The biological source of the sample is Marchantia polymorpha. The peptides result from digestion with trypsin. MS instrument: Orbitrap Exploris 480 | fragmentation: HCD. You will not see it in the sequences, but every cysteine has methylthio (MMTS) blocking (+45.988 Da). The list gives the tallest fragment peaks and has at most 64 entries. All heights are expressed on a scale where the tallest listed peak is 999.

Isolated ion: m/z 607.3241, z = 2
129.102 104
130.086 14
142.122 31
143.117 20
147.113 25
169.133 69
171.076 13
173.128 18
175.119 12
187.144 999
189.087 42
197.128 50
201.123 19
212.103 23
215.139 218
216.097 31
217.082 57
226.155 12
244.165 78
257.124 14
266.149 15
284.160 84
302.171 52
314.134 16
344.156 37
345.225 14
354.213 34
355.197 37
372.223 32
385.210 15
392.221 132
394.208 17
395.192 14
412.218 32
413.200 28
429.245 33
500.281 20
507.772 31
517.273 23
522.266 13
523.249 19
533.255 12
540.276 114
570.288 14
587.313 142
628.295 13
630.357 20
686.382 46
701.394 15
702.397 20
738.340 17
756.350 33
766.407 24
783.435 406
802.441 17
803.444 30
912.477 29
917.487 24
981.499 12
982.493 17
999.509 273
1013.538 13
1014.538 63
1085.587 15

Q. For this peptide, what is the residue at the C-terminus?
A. Lysine, K.

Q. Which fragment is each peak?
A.
ion	m/z
y1 +K	147.113
y2 +P	244.165
y3 +Q	372.223
y4 +Q	500.281
y5 +S	587.313
y6 +V	686.382
y7 +P	783.435
y7(2+)	392.221
y8 +E	912.477
y9 +S	999.509
b2 +TI	215.139
b3 +S	302.171
y1-H2O	129.102
y1-NH3	130.086
y2-H2O	226.155
y3-H2O	354.213
y3-NH3	355.197
y5-NH3	570.288
y7-NH3	766.407
y9-H2O	981.499
b2-H2O	197.128
b3-H2O	284.160
b4-H2O	413.200
a2	187.144
internal IS-CO	173.128
internal SE-CO	189.087
internal IS	201.123
internal SQ	216.097
internal SE	217.082
internal QQ	257.124
internal SEP	314.134
internal SQQ	344.156
internal PVSQ	412.218
internal PVSQQ	540.276

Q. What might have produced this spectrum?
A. TISEPVSQQPK (prob. 99%)

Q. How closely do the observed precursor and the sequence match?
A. The calculated m/z equals 607.3248; accordingly, the error equals -1.1 ppm.